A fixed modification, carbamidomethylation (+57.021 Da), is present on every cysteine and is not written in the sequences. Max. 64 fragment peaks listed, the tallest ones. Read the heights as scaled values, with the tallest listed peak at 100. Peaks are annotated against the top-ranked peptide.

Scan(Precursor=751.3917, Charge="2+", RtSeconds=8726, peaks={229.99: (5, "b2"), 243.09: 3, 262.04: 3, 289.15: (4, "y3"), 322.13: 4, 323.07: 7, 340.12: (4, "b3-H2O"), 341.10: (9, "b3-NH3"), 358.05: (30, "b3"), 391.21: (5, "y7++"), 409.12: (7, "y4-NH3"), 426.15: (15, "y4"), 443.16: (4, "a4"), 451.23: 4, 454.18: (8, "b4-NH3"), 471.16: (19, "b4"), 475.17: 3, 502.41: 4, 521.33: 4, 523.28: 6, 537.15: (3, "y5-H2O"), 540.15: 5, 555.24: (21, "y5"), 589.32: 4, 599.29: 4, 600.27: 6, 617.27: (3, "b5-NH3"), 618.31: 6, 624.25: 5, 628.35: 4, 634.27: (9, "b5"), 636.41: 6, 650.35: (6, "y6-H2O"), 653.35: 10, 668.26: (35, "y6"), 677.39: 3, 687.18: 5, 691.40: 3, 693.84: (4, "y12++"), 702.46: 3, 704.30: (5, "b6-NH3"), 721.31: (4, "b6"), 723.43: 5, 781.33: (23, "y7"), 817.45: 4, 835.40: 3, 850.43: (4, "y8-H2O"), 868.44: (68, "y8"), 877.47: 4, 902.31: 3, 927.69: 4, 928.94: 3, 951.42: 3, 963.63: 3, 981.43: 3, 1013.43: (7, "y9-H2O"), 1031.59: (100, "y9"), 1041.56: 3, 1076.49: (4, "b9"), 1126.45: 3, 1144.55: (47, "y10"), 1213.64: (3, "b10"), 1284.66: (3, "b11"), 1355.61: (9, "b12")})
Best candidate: DNQIYSIIEHAAK
Chance of being right: 0.99
Modified residues: none
Formula: C66H104N18O22
Error: +7.7 ppm
Matched intensity: 77%
Precursor neutral mass: 1500.769 Da

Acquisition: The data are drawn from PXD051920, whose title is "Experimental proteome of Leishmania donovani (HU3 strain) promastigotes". The material is from Leishmania donovani. Experimental condition: strain: HU3; material: promastigote cells; time: mid-logarithmic growth phase; medium: RPMI with 10% fetal bovine serum and hemin. Protein digestion was performed with trypsin. Instrument for these spectra: LTQ Orbitrap Velos. Fragment tolerance: 0.5 m/z.